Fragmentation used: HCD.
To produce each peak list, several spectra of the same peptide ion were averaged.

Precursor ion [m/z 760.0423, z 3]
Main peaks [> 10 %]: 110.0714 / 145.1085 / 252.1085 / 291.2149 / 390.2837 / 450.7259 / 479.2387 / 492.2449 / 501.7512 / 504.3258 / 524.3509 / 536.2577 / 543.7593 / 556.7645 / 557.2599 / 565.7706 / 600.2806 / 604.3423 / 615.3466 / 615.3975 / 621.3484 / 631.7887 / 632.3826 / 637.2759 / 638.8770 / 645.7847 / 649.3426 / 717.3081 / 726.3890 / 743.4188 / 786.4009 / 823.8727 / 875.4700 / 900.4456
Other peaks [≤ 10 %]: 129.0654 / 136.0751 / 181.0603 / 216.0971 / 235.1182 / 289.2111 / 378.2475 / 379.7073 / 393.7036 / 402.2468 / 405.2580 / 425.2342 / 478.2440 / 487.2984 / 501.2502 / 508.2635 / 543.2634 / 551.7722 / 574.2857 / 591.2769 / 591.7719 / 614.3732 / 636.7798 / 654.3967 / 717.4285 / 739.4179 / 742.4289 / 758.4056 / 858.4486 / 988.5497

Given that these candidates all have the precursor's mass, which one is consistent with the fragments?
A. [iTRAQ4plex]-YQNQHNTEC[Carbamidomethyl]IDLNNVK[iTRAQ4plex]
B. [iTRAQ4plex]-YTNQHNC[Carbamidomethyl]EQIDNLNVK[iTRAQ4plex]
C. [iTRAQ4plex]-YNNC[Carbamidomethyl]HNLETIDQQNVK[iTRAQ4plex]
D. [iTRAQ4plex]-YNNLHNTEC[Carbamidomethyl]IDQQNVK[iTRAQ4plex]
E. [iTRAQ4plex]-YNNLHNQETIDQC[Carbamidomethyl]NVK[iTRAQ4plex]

[iTRAQ4plex]-YNNLHNTEC[Carbamidomethyl]IDQQNVK[iTRAQ4plex], choice D. Matching b and y ions: 3 for A, 3 for B, 9 for C, 16 for D and 9 for E.

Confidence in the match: 99%
Explained peaks: imm. H (110.0714); imm. Y (136.0751); whole tag (145.1085); int(NT) (216.0971); int(HN) (252.1085); y1 (291.2149); y2 (390.2837); b5++ (393.7036); b6++ (450.7259); int(NNLH) (479.2387); y3-NH3 (487.2984); b7-H2O++ (492.2449); b7++ (501.2502); b7++ isotope (501.7512); y3 (504.3258); a3 (508.2635); b3 (536.2577); b8-H2O++ (556.7645); b8-NH3++ (557.2599); b8++ (565.7706); y4-H2O (614.3732); a4 (621.3484); y4 (632.3826); b9-H2O++ (636.7798); b9-NH3++ (637.2759); b9++ (645.7847); b4 (649.3426); y5-NH3 (743.4188); a5 (758.4056); b5 (786.4009); b12++ (823.8727); y6-NH3 (858.4486); y6 (875.4700); b6 (900.4456); y7 (988.5497)